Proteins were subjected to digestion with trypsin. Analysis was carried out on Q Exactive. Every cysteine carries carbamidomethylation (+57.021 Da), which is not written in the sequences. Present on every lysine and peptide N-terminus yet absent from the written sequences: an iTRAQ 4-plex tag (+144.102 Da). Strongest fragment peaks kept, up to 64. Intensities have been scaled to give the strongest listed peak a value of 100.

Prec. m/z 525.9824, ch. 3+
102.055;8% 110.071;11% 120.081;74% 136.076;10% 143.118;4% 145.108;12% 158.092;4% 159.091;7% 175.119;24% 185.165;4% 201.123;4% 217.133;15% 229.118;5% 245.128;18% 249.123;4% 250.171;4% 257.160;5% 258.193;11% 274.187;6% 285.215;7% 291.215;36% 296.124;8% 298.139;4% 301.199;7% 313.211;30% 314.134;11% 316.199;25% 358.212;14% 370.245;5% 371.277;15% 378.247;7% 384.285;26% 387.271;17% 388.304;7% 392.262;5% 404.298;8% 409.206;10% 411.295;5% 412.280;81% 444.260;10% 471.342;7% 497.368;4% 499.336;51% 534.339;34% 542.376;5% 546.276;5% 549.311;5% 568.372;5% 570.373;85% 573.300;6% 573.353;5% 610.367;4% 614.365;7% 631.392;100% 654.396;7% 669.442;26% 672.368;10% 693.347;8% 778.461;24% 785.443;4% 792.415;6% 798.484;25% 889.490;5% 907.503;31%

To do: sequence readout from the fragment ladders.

The neutral mass is 1574.925 Da for the 3+ precursor at m/z 525.9824.

y ladder, read from the C-terminal end, beginning with water plus a proton (19.018):
y1 175.119: +156.101 = R
y2 274.187: +99.068 = V
y3 387.271: +113.084 = L/I
y4 534.339: +147.068 = F
y5 631.392: +97.053 = P
y6 778.461: +147.069 = F
y7 907.503: +129.042 = E
Interval from the last y ion to the full peptide (MH+): 668.43 = an unassigned stretch

b series | from N-terminus | start H+ (1.007):
b1 258.193: +257.186 = L/I with the terminal +144.10
b2 371.277: +113.084 = L/I
b3 499.336: +128.059 = Q
b4 570.373: +71.037 = A
b5 669.442: +99.069 = V
b6 798.484: +129.042 = E

The sequence assigned to this spectrum is ILQAVEFPFLVR, and its computed mass is 1574.931 Da. These steps cannot tell L from I.

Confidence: secure, 99%
Fragment assignments:
* 102.055 = immonium E
* 120.081 = immonium F
* 145.108 = whole tag
* 158.092 = y1-NH3+
* 175.119 = y1+
* 201.123 = internal-VE-CO
* 217.133 = internal-FP-CO
* 229.118 = internal-VE
* 245.128 = internal-FP
* 257.160 = y2-NH3+
* 258.193 = b1+
* 274.187 = y2+
* 316.199 = y5++
* 358.212 = internal-PFL
* 370.245 = y3-NH3+
* 371.277 = b2+
* 387.271 = y3+
* 471.342 = a3+
* 499.336 = b3+
* 534.339 = y4+
* 542.376 = a4+
* 570.373 = b4+
* 614.365 = y5-NH3+
* 631.392 = y5+
* 669.442 = b5+
* 778.461 = y6+
* 798.484 = b6+
* 889.490 = y7-H2O+
* 907.503 = y7+